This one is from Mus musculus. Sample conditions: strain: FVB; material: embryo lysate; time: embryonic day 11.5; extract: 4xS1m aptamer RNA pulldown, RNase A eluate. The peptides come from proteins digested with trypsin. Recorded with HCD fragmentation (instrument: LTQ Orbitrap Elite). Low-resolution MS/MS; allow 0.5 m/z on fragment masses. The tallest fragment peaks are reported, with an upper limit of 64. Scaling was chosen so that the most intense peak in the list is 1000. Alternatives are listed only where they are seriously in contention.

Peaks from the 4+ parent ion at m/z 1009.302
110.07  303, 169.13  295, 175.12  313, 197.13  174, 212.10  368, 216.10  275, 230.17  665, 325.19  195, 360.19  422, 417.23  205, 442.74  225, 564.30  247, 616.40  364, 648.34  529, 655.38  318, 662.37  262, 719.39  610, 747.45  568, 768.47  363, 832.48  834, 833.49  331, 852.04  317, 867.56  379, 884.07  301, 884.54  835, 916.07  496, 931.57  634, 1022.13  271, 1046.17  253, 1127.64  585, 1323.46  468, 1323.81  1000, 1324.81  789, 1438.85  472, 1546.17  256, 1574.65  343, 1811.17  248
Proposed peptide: [+229.1629]-AAM[+15.9949]EALVVEVSK[+229.1629]QPNIISQLDPVNEHMLNTIR 0.90
Mods: a TMT 6/10/11-plex tag on the N-terminus, oxidation on M3 and a TMT 6/10/11-plex tag on K12 | Protein: ATP-dependent RNA helicase A (Dhx9, O70133) | Organism: Mus musculus | Measured neutral mass: 4033.179 Da | Stretches of unproven order: A1-E4, V8-K12, P14-I17, S18-D21, P22-V23, N24-E25, L28-I31
Peak identities:
m/z 110.07: imm H
m/z 175.12: y1
m/z 360.19: b5 2+
m/z 442.74: y7 2+
m/z 564.30: y9 2+
m/z 616.40: y5
m/z 648.34: b4
m/z 662.37: y11 2+
m/z 719.39: b5
m/z 747.45: y6
m/z 832.48: b6
m/z 833.49: b6 13C
m/z 852.04: b12 2+
m/z 884.07: y15 2+
m/z 884.54: y7
m/z 916.07: b13 2+
m/z 931.57: b7
m/z 1127.64: y9
m/z 1323.81: y11
m/z 1324.81: y11 13C